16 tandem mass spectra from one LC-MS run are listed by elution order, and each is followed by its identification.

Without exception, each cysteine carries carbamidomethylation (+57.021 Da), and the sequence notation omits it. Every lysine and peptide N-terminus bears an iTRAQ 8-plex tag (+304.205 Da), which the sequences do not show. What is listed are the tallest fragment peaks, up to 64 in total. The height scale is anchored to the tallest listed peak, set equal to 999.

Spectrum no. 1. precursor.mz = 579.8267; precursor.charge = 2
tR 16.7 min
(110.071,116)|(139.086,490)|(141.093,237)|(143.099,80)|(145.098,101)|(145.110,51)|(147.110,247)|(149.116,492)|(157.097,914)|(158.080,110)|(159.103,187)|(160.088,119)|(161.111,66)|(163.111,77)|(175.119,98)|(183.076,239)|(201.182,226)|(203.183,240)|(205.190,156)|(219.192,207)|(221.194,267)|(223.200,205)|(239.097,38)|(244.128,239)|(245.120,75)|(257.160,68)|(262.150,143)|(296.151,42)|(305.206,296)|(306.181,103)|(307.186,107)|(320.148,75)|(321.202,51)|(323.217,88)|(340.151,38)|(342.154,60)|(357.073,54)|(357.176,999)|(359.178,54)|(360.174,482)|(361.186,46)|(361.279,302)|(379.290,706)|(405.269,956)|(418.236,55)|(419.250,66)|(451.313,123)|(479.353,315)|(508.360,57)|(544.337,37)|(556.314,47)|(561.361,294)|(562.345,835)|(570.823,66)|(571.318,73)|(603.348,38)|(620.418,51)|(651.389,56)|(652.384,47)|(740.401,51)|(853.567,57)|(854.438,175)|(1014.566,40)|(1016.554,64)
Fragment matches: 175.119 y1, 262.150 y2, 603.348 y5, 740.401 y6, 419.250 b1, 556.314 b2, 245.120 y2-NH3, 651.389 b3-H2O, 652.384 b3-NH3, 570.823 prec-H2O 2+, 571.318 prec-NH3 2+, 110.071 immonium H
What it could be: {"NHLVESR": "90%"}

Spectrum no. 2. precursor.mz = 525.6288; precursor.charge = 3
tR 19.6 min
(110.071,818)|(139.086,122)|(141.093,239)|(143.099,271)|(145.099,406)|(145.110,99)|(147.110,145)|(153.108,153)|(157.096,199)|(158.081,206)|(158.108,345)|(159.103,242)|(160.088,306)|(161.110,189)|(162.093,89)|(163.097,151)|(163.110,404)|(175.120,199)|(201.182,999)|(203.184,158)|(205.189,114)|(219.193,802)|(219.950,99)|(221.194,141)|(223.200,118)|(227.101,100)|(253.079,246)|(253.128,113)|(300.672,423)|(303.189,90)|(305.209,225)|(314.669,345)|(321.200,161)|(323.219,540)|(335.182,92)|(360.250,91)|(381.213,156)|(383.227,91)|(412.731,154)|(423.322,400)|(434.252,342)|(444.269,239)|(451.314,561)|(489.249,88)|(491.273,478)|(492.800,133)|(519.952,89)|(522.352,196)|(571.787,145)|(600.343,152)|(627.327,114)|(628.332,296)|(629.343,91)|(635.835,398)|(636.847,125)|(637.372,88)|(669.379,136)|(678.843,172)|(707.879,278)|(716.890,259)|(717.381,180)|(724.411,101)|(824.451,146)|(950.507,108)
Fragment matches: 451.314 y1, 381.213 b4 2+, 489.249 b6 2+, 519.952 prec-NH3 3+
What it could be: {"ANRDESFK": "90%"}
Species: Penaeus vannamei

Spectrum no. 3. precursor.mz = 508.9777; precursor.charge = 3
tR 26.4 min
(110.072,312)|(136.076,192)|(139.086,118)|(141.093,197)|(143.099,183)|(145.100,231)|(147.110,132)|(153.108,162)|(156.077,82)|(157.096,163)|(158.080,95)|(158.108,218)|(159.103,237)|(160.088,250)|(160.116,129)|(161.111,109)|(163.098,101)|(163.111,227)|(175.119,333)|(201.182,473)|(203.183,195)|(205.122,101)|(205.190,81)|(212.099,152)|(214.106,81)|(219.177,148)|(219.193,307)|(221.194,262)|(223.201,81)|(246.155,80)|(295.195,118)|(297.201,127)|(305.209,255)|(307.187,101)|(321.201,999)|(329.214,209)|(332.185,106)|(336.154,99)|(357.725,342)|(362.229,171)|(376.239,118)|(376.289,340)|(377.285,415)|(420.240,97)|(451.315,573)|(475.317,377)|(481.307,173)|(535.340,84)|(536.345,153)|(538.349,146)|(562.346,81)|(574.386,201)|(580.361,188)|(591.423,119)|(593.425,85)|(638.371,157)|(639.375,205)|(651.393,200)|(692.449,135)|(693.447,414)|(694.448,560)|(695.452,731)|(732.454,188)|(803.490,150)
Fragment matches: 451.315 y1, 580.361 y2, 651.393 y3, 475.317 b2, 574.386 b3, 732.454 b5, 803.490 b6, 562.346 y2-H2O
What it could be: {"AVVTGAAAEK": "90%"}

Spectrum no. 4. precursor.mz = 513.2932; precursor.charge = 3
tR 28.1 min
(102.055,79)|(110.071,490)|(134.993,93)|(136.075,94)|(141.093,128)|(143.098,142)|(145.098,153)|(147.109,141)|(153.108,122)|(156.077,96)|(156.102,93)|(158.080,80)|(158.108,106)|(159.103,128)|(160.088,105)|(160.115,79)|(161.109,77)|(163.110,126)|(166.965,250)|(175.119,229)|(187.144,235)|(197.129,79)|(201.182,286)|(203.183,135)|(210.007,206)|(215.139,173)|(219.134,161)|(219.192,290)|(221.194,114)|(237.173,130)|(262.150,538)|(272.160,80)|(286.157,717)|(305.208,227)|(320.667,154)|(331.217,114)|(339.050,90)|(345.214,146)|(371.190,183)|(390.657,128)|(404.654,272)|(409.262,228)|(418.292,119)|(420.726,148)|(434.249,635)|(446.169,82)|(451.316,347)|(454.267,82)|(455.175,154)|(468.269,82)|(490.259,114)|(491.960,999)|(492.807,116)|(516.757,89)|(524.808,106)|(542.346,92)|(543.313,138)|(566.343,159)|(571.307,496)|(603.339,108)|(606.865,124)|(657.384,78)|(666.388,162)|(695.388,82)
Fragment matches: 175.119 y1, 262.150 y2, 490.259 y4, 603.339 y5, 418.292 b1, 345.214 b3 2+, 468.269 b5 2+, 524.808 b6 2+, 491.960 prec-CH4SO 3+, 102.055 immonium E, 305.208 tag ion
What it could be: {"IRDM[Oxidation]VIVESR": "90%"}

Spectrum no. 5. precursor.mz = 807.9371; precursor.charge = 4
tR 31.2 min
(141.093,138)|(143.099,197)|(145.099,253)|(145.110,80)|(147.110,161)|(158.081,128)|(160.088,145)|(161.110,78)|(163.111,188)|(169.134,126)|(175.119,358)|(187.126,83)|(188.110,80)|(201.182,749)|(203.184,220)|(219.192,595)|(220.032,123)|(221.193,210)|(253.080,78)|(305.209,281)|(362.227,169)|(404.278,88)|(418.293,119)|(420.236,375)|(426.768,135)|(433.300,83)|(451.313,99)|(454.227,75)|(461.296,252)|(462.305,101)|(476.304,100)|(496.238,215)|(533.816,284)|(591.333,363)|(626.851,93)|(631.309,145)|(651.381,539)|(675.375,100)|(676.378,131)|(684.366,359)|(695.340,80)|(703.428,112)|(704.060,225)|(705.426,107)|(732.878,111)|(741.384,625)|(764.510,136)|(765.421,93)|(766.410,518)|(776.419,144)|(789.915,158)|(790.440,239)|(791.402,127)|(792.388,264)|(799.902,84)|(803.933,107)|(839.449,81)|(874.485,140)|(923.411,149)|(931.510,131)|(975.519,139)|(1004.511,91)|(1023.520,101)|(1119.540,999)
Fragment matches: 175.119 y1, 631.309 y5, 923.411 y7, 1119.540 y9, 776.419 y10 2+, 874.485 y12 2+, 931.510 y13 2+, 420.236 b1, 426.768 b2 2+, 476.304 b3 2+, 533.816 b4 2+, 591.333 b5 2+, 626.851 b6 2+, 684.366 b7 2+, 741.384 b8 2+, 789.915 b9 2+, 839.449 b10 2+, 704.060 b11 3+, 732.878 b8-NH3 2+, 305.209 tag ion
What it could be: {"DKVDDADNPVKPVYENVNER": "99%"}
Species: Penaeus vannamei

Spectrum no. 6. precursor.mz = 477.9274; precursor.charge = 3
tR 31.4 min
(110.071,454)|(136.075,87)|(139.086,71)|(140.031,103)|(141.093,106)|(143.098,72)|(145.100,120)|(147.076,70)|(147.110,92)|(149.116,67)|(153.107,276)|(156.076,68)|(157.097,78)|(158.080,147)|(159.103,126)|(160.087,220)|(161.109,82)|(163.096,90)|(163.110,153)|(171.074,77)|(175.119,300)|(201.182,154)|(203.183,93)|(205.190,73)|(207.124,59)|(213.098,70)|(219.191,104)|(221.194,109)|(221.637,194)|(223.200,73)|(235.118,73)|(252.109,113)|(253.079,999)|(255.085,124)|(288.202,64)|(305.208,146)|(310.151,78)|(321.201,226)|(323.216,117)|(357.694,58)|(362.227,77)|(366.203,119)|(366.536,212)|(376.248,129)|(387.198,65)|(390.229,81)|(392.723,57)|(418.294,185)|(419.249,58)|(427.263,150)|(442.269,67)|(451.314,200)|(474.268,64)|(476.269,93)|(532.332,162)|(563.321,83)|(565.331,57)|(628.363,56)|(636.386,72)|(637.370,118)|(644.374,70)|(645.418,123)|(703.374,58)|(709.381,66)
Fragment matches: 175.119 y1, 288.202 y2, 474.268 y4, 442.269 b1, 221.637 b1 2+, 357.694 b4 2+, 110.071 immonium H
What it could be: {"HASNMLGELR": "90%"}
Species: Penaeus vannamei

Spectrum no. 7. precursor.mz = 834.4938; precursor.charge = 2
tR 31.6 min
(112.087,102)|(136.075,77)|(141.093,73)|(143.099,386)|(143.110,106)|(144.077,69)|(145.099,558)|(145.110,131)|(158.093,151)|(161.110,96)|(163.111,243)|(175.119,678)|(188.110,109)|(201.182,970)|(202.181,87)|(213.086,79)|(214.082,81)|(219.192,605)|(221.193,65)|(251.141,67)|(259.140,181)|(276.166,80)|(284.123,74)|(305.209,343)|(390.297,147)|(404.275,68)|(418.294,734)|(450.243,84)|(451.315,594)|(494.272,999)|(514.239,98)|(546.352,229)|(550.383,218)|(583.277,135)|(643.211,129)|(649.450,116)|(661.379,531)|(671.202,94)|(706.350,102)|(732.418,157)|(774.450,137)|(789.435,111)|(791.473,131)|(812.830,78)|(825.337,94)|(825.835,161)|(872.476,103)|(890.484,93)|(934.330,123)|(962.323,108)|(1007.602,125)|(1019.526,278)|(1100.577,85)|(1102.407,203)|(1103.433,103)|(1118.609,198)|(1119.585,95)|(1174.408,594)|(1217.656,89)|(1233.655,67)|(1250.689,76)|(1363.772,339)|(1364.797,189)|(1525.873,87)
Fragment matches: 451.315 y1, 550.383 y2, 649.450 y3, 1007.602 y7, 1250.689 y9, 418.294 b1, 546.352 b2, 661.379 b3, 732.418 b4, 789.435 b5, 890.484 b6, 1019.526 b7, 1217.656 b9, 1233.655 y9-NH3, 872.476 b6-H2O, 1100.577 b8-H2O, 390.297 a1, 305.209 tag ion
What it could be: {"IQDAGTEVVK": "99%"}
Species: Penaeus vannamei

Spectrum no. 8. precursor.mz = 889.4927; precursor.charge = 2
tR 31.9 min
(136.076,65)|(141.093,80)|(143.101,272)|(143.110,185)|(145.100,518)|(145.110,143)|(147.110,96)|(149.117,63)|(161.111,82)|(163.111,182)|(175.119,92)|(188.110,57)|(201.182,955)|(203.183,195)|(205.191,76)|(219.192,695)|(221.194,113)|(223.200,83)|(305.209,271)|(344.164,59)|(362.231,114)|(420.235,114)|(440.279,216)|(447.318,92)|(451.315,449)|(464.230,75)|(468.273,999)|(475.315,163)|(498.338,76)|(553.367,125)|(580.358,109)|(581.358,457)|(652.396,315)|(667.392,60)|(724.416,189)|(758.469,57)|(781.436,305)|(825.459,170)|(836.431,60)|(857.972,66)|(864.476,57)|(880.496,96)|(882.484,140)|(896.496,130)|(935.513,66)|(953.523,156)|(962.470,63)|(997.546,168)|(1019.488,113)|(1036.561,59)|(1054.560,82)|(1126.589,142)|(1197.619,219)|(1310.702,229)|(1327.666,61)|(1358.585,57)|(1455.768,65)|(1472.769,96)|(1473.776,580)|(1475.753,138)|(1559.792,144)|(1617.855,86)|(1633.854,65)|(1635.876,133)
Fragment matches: 451.315 y1, 580.358 y2, 667.392 y3, 724.416 y4, 825.459 y5, 896.496 y6, 997.546 y7, 1126.589 y8, 1197.619 y9, 1310.702 y10, 468.273 b1, 581.358 b2, 652.396 b3, 781.436 b4, 882.484 b5, 953.523 b6, 1054.560 b7, 1327.666 b10, 864.476 b5-H2O, 935.513 b6-H2O, 1036.561 b7-H2O, 440.279 a1, 553.367 a2, 880.496 prec-H2O 2+, 136.076 immonium Y
What it could be: {"YLAETATGSEK": "99%"}
Species: Penaeus vannamei

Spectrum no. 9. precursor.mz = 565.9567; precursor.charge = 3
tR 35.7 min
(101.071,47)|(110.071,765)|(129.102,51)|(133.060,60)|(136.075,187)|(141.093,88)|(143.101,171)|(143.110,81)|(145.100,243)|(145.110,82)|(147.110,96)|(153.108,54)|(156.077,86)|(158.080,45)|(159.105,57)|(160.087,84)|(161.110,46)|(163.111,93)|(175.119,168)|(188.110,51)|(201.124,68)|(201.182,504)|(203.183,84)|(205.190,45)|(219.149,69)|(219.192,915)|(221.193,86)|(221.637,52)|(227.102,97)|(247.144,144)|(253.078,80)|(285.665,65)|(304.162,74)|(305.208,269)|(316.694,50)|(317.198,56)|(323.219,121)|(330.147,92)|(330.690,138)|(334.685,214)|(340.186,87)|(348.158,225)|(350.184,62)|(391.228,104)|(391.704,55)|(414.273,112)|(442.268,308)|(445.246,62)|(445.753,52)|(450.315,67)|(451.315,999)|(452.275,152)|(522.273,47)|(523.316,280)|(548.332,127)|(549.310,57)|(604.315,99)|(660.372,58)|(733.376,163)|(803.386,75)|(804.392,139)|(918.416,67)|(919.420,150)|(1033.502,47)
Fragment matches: 175.119 y1, 733.376 y5, 442.268 b1, 221.637 b1 2+, 285.665 b2 2+, 350.184 b3 2+, 604.315 b7 2+, 391.704 b4-H2O 2+, 414.273 a1, 101.071 immonium Q, 110.071 immonium H, 136.075 immonium Y, 305.208 tag ion
What it could be: {"HQETYPFWQR": "98%"}
Species: Penaeus vannamei

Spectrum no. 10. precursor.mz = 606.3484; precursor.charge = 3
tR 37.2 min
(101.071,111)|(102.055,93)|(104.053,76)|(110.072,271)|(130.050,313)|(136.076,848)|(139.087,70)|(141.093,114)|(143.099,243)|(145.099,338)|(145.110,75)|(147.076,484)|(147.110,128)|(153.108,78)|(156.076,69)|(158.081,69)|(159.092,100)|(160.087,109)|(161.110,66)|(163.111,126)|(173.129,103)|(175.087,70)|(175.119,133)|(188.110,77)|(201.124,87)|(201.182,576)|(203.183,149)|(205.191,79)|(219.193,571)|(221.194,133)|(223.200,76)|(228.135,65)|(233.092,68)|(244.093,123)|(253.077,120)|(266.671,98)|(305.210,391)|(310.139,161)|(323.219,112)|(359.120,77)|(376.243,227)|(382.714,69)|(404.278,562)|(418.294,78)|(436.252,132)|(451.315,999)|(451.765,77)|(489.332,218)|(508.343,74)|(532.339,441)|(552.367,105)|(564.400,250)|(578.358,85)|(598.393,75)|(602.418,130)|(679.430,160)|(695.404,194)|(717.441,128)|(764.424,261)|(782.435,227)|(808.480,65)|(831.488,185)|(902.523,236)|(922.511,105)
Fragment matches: 451.315 y1, 564.400 y2, 679.430 y3, 808.480 y4, 922.511 y5, 404.278 b1, 532.339 b2, 695.404 b3, 782.435 b4, 764.424 b4-H2O, 359.120 internal-NED, 101.071 immonium Q, 102.055 immonium E, 136.076 immonium Y
What it could be: {"VQYSINEDLK": "99%"}
Species: Penaeus vannamei

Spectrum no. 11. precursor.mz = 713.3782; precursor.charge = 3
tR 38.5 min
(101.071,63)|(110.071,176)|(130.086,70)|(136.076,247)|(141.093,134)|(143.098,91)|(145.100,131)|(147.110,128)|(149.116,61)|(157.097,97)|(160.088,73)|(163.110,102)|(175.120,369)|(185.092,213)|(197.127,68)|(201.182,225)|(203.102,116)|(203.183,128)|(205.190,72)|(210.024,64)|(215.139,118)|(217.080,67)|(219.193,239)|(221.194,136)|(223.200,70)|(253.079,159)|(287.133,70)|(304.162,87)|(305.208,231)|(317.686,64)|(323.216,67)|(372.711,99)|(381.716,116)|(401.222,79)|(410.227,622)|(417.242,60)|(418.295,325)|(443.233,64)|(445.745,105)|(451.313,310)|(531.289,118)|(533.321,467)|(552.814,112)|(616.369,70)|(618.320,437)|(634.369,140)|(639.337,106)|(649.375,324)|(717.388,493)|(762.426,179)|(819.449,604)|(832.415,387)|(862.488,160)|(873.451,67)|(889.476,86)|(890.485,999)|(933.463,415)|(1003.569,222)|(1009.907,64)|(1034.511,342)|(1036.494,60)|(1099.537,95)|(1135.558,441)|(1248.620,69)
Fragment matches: 175.120 y1, 304.162 y2, 417.242 y3, 531.289 y4, 618.320 y5, 717.388 y6, 832.415 y7, 933.463 y8, 1034.511 y9, 1135.558 y10, 418.295 b1, 533.321 b2, 634.369 b3, 762.426 b4, 819.449 b5, 890.485 b6, 1003.569 b7, 287.133 y2-NH3, 873.451 b6-NH3, 862.488 a6, 185.092 internal-TT-H2O, 197.127 internal-IT-H2O, 203.102 internal-TT, 215.139 internal-IT, 217.080 internal-DT, 101.071 immonium Q
What it could be: {"LDTQGAITTTDVSNIER": "99%"}
Species: Penaeus vannamei

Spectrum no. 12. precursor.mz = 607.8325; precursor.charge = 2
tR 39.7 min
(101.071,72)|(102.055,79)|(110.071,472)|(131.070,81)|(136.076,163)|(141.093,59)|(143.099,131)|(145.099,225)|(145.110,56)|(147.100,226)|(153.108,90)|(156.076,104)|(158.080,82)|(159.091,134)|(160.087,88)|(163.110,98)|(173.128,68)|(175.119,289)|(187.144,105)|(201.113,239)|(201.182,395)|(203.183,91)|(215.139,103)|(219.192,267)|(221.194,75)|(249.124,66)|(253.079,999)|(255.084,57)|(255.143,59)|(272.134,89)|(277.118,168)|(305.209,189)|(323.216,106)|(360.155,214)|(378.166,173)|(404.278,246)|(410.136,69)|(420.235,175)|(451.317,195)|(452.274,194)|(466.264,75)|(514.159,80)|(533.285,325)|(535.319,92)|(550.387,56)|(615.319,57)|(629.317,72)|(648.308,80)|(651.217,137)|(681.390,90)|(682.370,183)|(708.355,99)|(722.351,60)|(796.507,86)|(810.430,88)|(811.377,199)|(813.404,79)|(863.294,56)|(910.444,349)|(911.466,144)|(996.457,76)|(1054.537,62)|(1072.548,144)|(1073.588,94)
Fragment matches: 175.119 y1, 533.285 y4, 648.308 y5, 811.377 y6, 404.278 b1, 682.370 b3, 813.404 b4, 272.134 y2-NH3, 136.076 immonium Y
What it could be: {"VYDMINR": "99%"}

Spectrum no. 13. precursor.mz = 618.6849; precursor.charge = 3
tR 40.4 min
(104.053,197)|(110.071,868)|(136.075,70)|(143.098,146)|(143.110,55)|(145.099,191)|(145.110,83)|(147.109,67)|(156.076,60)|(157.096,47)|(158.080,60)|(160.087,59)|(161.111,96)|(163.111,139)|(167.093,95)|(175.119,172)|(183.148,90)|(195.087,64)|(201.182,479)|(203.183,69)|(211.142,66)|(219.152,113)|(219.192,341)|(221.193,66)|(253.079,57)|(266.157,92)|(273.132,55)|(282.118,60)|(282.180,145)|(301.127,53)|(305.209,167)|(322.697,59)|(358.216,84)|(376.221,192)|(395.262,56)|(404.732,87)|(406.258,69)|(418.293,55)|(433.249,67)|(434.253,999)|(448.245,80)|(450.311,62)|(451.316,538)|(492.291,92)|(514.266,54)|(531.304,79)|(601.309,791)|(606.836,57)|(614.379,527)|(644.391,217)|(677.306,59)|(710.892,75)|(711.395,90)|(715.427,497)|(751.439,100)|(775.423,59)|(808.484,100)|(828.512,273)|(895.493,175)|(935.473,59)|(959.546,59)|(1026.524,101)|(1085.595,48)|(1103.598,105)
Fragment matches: 451.316 y1, 614.379 y2, 751.439 y3, 376.221 y3 2+, 404.732 y4 2+, 895.493 y5, 448.245 y5 2+, 1026.524 y6, 710.892 y10 2+, 434.253 b1, 531.304 b2, 644.391 b3, 715.427 b4, 828.512 b5, 959.546 b6, 1103.598 b8, 1085.595 b8-H2O, 406.258 a1, 167.093 internal-GH-CO, 183.148 internal-PL-CO, 195.087 internal-GH, 211.142 internal-PL, 273.132 internal-HY-CO, 282.118 internal-SGH, 282.180 internal-PLA, 301.127 internal-HY, 395.262 internal-PLAL, 104.053 immonium M, 110.071 immonium H, 136.075 immonium Y, 305.209 tag ion, 711.395 y10 2+ M+1
What it could be: {"EPLALMSGHYK": "99%"}
Species: Penaeus vannamei

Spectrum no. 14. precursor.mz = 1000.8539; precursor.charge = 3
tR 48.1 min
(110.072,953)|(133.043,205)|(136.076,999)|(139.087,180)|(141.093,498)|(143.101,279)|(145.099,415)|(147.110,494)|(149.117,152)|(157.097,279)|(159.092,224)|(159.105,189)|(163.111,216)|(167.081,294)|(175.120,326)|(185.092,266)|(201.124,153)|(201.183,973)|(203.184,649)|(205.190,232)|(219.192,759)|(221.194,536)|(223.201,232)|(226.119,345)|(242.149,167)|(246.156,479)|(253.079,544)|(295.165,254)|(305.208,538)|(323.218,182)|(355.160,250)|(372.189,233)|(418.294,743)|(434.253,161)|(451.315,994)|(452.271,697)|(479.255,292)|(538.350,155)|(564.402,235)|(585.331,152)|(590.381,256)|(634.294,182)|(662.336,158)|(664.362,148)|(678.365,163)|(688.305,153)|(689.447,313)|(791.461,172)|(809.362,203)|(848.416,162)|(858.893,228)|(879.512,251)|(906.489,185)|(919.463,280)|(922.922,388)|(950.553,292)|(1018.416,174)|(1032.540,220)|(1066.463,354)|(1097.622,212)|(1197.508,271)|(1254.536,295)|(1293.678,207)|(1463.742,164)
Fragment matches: 451.315 y1, 564.402 y2, 879.512 y5, 950.553 y6, 1097.622 y7, 1463.742 y11, 418.294 b1, 590.381 b3, 689.447 b4, 1293.678 b10, 110.072 immonium H
What it could be: {"ITAVTTSGEEMIGDGHFAGEEIK": "90%"}
Species: Penaeus vannamei

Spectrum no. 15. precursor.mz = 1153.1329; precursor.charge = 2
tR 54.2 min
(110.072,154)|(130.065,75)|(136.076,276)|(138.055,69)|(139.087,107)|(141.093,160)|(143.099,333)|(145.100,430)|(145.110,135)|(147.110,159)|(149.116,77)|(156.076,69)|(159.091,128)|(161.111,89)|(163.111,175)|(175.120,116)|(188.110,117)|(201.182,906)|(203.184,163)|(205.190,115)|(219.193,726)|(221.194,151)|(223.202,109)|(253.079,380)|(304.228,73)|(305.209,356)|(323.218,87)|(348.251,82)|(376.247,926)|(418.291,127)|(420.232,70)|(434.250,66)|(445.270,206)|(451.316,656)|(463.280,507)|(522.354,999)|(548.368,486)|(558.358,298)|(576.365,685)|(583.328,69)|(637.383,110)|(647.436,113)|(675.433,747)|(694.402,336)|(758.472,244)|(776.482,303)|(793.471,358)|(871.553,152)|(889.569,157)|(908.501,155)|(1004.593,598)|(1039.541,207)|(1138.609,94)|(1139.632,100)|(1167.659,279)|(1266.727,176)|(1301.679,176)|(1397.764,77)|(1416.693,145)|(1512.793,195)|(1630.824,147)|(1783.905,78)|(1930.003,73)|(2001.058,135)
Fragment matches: 451.316 y1, 522.354 y2, 637.383 y3, 694.402 y4, 793.471 y5, 908.501 y6, 1039.541 y7, 1138.609 y8, 1301.679 y9, 1416.693 y10, 1630.824 y12, 1930.003 y15, 376.247 b1, 463.280 b2, 576.365 b3, 675.433 b4, 776.482 b5, 889.569 b6, 1004.593 b7, 1167.659 b8, 1266.727 b9, 1397.764 b10, 1512.793 b11, 1783.905 b14, 445.270 b2-H2O, 558.358 b3-H2O, 758.472 b5-H2O, 871.553 b6-H2O, 348.251 a1, 548.368 a3, 647.436 a4, 136.076 immonium Y
What it could be: {"ASLVTLDYVMDVGDAK": "99%"}
Species: Penaeus vannamei

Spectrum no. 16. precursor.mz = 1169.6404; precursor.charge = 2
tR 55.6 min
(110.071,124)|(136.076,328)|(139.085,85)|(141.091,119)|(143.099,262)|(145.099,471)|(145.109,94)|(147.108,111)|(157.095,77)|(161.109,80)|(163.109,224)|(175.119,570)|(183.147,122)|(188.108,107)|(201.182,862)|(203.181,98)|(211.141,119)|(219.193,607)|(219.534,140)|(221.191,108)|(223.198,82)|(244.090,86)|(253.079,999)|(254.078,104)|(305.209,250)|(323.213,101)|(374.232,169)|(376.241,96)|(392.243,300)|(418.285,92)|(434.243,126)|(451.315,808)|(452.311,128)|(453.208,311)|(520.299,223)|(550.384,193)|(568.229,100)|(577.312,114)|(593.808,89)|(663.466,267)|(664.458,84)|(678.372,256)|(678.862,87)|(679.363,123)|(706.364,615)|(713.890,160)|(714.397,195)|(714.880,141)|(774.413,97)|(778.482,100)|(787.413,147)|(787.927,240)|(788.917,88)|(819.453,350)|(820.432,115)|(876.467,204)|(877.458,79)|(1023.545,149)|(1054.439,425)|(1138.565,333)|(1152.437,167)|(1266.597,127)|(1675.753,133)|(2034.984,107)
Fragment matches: 451.315 y1, 550.384 y2, 663.466 y3, 392.243 b1, 520.299 b2, 706.364 b4, 819.453 b5, 876.467 b6, 1023.545 b7, 1138.565 b8, 678.372 a4, 305.209 tag ion
What it could be: {"SQGEIGFDQFFDLVK": "90%"}
Species: Penaeus vannamei

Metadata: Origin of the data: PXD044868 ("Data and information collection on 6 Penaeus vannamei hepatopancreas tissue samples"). organism=Penaeus vannamei. Recorded for this sample: material: hepatopancreas; treatment: white spot syndrome virus infection; time: 12 h post infection. Proteolytic enzyme: trypsin. What were the spectra measured on? Q Exactive HF.